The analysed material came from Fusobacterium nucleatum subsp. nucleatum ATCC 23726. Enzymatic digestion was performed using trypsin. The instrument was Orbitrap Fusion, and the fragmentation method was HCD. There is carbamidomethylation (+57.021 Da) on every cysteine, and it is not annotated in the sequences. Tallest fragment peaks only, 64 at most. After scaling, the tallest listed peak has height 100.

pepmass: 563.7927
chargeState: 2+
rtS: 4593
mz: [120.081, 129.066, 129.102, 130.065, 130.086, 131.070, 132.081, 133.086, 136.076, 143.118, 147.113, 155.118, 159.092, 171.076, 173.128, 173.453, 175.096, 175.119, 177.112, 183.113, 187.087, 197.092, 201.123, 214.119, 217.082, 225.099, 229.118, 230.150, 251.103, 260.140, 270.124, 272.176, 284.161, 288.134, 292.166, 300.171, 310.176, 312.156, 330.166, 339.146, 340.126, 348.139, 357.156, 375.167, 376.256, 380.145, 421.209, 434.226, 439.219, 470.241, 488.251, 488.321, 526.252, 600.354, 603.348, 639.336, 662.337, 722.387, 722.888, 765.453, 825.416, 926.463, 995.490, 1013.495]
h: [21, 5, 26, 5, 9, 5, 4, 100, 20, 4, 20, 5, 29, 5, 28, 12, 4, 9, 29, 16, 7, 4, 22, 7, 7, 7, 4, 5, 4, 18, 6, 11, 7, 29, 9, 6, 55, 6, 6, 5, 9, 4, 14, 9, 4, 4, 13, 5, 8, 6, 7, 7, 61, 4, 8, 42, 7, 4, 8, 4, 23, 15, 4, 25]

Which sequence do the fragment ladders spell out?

The precursor sits at m/z 563.7927 with charge 2+, so the neutral mass is 1125.571 Da.

y series, C-terminal end first, starting from the mass of water plus a proton (19.018):
y1 147.113: +128.095 = K
y2 310.176: +163.063 = Y
y3 439.219: +129.043 = E
y4 526.252: +87.033 = S
y5 639.336: +113.084 = L/I
y6 825.416: +186.080 = W
y7 926.463: +101.047 = T
y8 1013.495: +87.032 = S
Last y ion to whole peptide (MH+): 113.08 = L/I

b series, read from the N-terminus, beginning at a proton (1.007):
b2 201.123: +200.116 = a gap, perhaps L/I + S, or T + V
b4 488.251: +287.128 = a gap, perhaps M + R, or T + W

The peptide ISTWISEYK is the match, with a theoretical mass of 1125.571 Da. The steps do not tell L from I, so the letters chosen there are not shown by the ladders.

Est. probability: 99%
Fragment assignments:
  129.102 y1-18
  130.086 y1-17
  136.076 immonium Y
  147.113 y1
  159.092 immonium W
  173.128 a2
  183.113 b2-18
  201.123 b2
  217.082 internal-SE
  260.140 internal-TW-28
  270.124 internal-TW-18
  272.176 internal-WI-28
  284.161 b3-18
  288.134 internal-TW
  292.166 y2-18
  300.171 internal-WI
  310.176 y2
  312.156 internal-ISE-18
  330.166 internal-ISE
  357.156 internal-STW-18
  375.167 internal-STW
  380.145 internal-SEY
  421.209 y3-18
  439.219 y3
  470.241 b4-18
  488.251 b4
  526.252 y4
  639.336 y5
  825.416 y6
  926.463 y7
  995.490 y8-18
  1013.495 y8